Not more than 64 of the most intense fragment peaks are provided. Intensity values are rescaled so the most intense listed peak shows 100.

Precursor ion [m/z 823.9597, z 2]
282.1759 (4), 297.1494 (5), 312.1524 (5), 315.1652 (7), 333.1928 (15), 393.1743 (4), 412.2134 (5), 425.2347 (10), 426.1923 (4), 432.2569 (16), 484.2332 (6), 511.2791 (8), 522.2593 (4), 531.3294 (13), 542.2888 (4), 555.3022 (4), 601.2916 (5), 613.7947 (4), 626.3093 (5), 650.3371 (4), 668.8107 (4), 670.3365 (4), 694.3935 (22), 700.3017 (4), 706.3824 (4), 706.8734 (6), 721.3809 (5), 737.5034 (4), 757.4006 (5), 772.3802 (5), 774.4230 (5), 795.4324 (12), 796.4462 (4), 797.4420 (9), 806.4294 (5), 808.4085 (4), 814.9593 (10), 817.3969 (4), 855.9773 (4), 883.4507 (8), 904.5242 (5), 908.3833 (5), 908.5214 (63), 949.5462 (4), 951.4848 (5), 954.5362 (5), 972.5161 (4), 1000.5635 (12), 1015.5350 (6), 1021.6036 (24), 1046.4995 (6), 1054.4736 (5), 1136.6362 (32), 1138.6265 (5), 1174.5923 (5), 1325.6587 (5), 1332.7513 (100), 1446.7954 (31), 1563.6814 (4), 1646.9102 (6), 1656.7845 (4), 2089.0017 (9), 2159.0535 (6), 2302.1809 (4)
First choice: VTNPVDILTYVVWK (secure, 99%)
Chemical formula: C79H123N17O21
Share of listed intensity explained: 64%
Protein match: L-lactate dehydrogenase C chain (Ldhc, P00342)
Position in protein: 136-149
Organism: Mus musculus
Order not shown by the fragments: W13-K14
Fragment assignments:
y11 1332.75
y7 908.52
y9 1136.64
y12 1446.80
y8 1021.60
y5 694.39
y3 432.26
y2 333.19
y4 531.33
y6 795.43
PVDI internal 425.23
prec-H2O^2 814.96
b5 511.28
b3 315.17
prec 1646.91
b6 626.31
b7-H2O 721.38
y13^2 774.42
b4 412.21
PVD internal 312.15

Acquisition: Source species: Mus musculus. Experimental condition: material: sperm from caudal epididymis; time: 8 weeks old; multiplexed genotypes: Tmem232 knockout and wild type. The proteins underwent trypsin digestion. The instrument was timsTOF Pro. The software merged each recognised isotope cluster into one peak at charge 1.